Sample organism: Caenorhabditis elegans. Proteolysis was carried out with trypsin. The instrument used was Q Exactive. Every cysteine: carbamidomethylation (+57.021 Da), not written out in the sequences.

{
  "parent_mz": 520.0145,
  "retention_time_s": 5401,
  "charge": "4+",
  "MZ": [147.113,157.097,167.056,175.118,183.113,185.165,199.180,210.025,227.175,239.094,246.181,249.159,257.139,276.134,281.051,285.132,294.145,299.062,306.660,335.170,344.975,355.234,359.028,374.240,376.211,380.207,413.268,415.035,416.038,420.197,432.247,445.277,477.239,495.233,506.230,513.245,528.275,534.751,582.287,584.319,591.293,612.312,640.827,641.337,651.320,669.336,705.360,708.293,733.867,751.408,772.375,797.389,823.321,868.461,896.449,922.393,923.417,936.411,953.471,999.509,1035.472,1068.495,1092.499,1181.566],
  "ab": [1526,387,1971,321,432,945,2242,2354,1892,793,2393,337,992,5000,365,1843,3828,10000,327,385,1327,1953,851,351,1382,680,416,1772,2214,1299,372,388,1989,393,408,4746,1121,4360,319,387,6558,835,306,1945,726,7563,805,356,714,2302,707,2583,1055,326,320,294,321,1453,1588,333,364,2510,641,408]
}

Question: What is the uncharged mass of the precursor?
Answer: In daltons, 2076.029, from (m/z − 1.00728) × 4.

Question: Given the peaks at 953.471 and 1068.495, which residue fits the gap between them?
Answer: Delta = 115.024; match: aspartate (D) (residue mass 115.027).

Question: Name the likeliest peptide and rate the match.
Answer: HFIDVGAGVIDSDYRGEVK
Confidence: 99%

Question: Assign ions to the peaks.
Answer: 147.113 = y1, 157.097 = internal VG, 246.181 = y2, 257.139 = a2, 285.132 = b2, 306.660 = b5++, 335.170 = b6++, 376.211 = y6++, 380.207 = b3-H2O, 432.247 = y4, 477.239 = y8++, 495.233 = b4-H2O, 513.245 = b4, 534.751 = y9++, 582.287 = y10-H2O++, 584.319 = a5, 591.293 = y10++, 612.312 = b5, 640.827 = y11++, 641.337 = a6, 651.320 = b6-H2O, 669.336 = b6, 751.408 = y6, 797.389 = b8, 868.461 = a9, 896.449 = b9, 953.471 = y8, 1068.495 = y9, 1181.566 = y10

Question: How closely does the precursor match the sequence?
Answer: The theoretical m/z is 520.0142, which gives an error of +0.6 ppm.

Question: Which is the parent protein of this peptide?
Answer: dUTP diphosphatase (dut-1, G5EET2), residues 97 to 115.